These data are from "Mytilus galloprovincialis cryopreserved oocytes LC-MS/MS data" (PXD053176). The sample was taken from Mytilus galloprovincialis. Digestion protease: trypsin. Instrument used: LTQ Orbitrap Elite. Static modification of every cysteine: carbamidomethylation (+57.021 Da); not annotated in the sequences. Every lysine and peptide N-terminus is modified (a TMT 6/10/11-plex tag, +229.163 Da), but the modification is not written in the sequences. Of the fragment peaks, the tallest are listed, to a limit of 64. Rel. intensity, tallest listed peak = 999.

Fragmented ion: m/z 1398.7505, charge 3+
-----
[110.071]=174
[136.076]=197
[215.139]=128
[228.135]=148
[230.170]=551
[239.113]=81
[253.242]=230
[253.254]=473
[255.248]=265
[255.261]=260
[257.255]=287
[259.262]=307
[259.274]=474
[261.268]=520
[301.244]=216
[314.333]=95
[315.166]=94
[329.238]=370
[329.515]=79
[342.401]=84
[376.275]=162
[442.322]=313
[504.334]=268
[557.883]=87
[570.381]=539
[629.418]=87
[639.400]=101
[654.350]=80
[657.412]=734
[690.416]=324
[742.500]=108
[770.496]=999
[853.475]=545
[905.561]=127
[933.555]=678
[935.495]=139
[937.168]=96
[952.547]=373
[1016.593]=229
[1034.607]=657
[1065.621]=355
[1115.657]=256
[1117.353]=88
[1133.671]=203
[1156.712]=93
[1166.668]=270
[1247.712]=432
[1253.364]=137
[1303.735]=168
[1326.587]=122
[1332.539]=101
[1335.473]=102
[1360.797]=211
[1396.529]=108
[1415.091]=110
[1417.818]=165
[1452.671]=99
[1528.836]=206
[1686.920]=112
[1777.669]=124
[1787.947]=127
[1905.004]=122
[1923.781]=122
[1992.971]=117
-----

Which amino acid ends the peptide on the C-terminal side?
Lysine [K].

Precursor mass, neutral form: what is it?
The value is 4193.230 Da, the product of (m/z − 1.00728) and 3.

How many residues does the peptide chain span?
Its length is 33 residues.

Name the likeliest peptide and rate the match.
1) VLQSLYTVNIGQSATLECTVTASPQHTIVYWQK	0.99

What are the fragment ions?
376.275 y1 | 504.334 y2 | 690.416 y3 | 853.475 y4 | 952.547 y5 | 1065.621 y6 | 1166.668 y7 | 1303.735 y8 | 1528.836 y10 | 1686.920 y12 | 1787.947 y13 | 329.238 b1 | 442.322 b2 | 570.381 b3 | 657.412 b4 | 770.496 b5 | 933.555 b6 | 1034.607 b7 | 1133.671 b8 | 1247.712 b9 | 1360.797 b10 | 1417.818 b11 | 935.495 y14-NH3^2+ | 639.400 b4-H2O | 1016.593 b7-H2O | 1115.657 b8-H2O | 301.244 a1 | 629.418 a4 | 742.500 a5 | 905.561 a6 | 215.139 int TL | 228.135 int NI | 239.113 int HT | 315.166 int TVN | 110.071 imm H | 136.076 imm Y | 230.170 intact tag

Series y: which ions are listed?
y1, y2, y3, y4, y5, y6, y7, y8, y10, y12 and y13.